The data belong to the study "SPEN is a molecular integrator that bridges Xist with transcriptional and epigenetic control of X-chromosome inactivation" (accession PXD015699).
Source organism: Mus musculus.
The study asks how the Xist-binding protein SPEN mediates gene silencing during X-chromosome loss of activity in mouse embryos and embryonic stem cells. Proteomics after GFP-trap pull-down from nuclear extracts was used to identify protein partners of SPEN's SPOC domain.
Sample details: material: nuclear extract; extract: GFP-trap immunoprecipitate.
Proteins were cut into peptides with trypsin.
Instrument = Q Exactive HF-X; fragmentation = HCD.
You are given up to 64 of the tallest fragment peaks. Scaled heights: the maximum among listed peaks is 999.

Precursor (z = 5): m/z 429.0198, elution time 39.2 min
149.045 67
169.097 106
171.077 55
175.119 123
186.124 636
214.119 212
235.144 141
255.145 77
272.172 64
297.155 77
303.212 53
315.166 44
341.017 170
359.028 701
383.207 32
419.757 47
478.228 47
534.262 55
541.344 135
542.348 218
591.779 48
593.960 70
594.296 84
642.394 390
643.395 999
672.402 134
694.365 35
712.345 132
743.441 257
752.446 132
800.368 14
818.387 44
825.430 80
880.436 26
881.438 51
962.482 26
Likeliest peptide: YVVSGSKDETIHIYDMKR
How sure: strong
PTMs: none | Calculated monoisotopic mass: 2140.0623 Da | Explained intensity: 14% | Bonds covered: 6 of 17 | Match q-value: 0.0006 | From protein: p21-activated protein kinase-interacting protein 1 (Pak1ip1, Q9DCE5) | Position in protein: 54-71 | Residues whose order the peaks leave open: Y1-V3, S4-I11, Y14-M16
Peak assignments:
mz,ion
175.119,y1
235.144,a2
303.212,y2
593.960,y15+++
594.296,y15+++ isotope
712.345,y5
825.430,y6
881.438,y15-H2O++
962.482,y7